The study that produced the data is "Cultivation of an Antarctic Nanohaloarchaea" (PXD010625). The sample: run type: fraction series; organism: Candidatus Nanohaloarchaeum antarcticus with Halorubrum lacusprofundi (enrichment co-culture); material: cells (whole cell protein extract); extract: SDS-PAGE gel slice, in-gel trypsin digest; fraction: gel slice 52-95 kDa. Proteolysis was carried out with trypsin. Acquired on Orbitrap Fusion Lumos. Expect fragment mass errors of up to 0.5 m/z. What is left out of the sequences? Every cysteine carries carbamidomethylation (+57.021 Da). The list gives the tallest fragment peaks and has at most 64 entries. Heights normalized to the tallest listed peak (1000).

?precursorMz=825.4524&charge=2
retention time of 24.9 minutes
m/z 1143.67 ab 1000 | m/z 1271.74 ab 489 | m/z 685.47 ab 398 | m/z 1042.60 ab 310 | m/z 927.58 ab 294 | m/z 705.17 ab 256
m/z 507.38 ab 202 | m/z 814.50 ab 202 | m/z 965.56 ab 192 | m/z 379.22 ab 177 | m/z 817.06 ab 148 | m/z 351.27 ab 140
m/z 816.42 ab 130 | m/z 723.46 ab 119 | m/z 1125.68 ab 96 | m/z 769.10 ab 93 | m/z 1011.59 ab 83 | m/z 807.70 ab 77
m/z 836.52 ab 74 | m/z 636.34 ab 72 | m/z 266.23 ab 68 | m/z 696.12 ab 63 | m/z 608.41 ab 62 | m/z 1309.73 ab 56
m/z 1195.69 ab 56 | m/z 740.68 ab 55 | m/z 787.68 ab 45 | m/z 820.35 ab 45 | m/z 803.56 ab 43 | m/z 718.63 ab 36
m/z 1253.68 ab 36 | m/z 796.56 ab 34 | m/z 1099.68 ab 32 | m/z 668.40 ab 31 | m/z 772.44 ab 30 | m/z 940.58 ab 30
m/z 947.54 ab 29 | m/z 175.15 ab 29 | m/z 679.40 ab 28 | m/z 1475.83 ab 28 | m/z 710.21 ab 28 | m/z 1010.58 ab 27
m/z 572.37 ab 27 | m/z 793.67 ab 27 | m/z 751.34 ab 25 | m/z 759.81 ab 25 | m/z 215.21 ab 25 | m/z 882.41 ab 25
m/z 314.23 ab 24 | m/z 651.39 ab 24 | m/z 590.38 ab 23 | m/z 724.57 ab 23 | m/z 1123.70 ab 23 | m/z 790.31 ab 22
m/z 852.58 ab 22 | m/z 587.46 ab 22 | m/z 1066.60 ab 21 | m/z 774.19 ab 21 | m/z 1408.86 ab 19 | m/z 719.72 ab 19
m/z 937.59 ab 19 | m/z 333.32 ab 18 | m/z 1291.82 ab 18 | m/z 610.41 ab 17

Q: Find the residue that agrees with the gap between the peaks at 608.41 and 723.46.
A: Gap: 115.05 | Match: aspartate (D) | Residue mass: 115.03

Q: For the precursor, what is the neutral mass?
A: Multiplying (m/z − 1.00728) by 2 gives a neutral mass of 1648.890 Da.

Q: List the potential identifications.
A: LGAHKTDIEPGTLAAR [very strong]

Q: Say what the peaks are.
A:
  175.15 y1
  351.27 a4
  379.22 b4
  507.38 b5
  572.37 y11^2
  590.38 b6-H2O
  608.41 b6
  636.34 y12^2
  668.40 y7-NH3
  685.47 y7
  705.17 y13^2
  723.46 b7
  724.57 b7+i
  740.68 y14^2
  769.10 y15^2
  796.56 y8-H2O
  814.50 y8
  816.42 precursor-H2O^2
  836.52 b8
  927.58 y9
  937.59 a9
  947.54 b9-H2O
  965.56 b9
  1042.60 y10
  1125.68 y11-H2O
  1143.67 y11
  1253.68 y12-H2O
  1271.74 y12
  1408.86 y13
  1475.83 b15

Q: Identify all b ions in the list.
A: b4, b5, b6, b7, b8, b9 and b15.

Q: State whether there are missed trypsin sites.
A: It contains 1, located after K5.

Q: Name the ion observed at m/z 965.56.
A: That's b9 at m/z 965.56, in other words the first 9 residues (LGAHKTDIE), charge 1+.

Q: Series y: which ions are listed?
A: y1, y7, y8, y9, y10, y11, y12, y13, y14 and y15.